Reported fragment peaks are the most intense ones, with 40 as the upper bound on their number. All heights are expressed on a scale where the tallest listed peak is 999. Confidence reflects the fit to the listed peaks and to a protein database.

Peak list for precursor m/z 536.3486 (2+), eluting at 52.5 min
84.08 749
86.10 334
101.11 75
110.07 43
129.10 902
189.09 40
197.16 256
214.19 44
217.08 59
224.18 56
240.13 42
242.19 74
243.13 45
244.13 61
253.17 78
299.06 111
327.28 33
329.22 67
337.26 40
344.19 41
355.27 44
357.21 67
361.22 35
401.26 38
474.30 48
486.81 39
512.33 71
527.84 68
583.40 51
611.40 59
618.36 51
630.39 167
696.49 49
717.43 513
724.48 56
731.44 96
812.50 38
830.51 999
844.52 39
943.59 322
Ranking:
  KILSGVIRSV | 99%
Modified residues: none
Theoretical neutral mass: 1070.6812 Da
Bonds covered: 6 of 9
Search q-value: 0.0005
Precursor neutral mass: 1070.683 Da
Order not shown by the fragments: G5-V6, R8-V10
Fragment annotation:
ion	m/z
imm K-NH3	84.08
imm L/I	86.10
a(1)	101.11
a(2)	214.19
b(2)-H2O	224.18
b(2)	242.19
SGV internal	244.13
a(3)	327.28
b(3)-H2O	337.26
y(3)-NH3	344.19
b(3)	355.27
LSGV internal	357.21
y(3)	361.22
y(4)	474.30
precursor-NH3^2	527.84
y(6)	630.39
y(7)	717.43
y(8)-H2O	812.50
y(8)	830.51
y(9)	943.59

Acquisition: Organism(s): Homo sapiens. The sample: run type: fraction series; strain: SK-N-MC expressing HLA-A*02:01; material: cells; health: Ewing sarcoma; treatment: interferon gamma; dose: 100 IU/mL; time: 24 h; extract: HLA class I peptides (bb7.2 immunoprecipitation); fraction: 10. The workflow contained no protease digestion step. The fragmentation method was HCD, and the measurements were made on Orbitrap Fusion.